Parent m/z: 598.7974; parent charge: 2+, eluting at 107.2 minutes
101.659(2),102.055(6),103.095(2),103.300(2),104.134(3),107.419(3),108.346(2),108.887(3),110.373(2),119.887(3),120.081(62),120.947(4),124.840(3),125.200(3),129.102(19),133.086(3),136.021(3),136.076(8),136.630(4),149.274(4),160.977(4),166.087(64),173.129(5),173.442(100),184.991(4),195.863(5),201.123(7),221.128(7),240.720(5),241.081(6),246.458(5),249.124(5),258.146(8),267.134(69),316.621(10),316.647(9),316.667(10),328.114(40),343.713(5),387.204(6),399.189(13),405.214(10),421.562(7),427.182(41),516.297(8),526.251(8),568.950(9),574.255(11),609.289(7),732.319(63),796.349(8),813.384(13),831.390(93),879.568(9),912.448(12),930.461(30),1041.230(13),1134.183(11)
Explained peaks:
166.087,y1 +F
267.134,y2 +T
258.146,b2 +KE
405.214,b3 +F
732.319,b6 +PDD
831.390,b7 +V
930.461,b8 +V
249.124,y2-H2O
387.204,b3-H2O
813.384,b7-H2O
912.448,b8-H2O
173.129,internal VT-CO
201.123,internal VT
328.114,internal PDD
427.182,internal PDDV
526.251,internal PDDVV
102.055,imm(E)
120.081,imm(F)
Call: KEFPDDVVTF [almost certain, 99%]
Formula: C56H81N11O18
Calculated monoisotopic mass: 1195.5761 Da
Taxon: Homo sapiens
Precursor neutral mass: 1195.580 Da

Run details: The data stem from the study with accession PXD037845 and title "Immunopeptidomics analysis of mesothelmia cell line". The sample derives from Homo sapiens. Prep note: protease digestion skipped. Acquisition instrument: Orbitrap Fusion.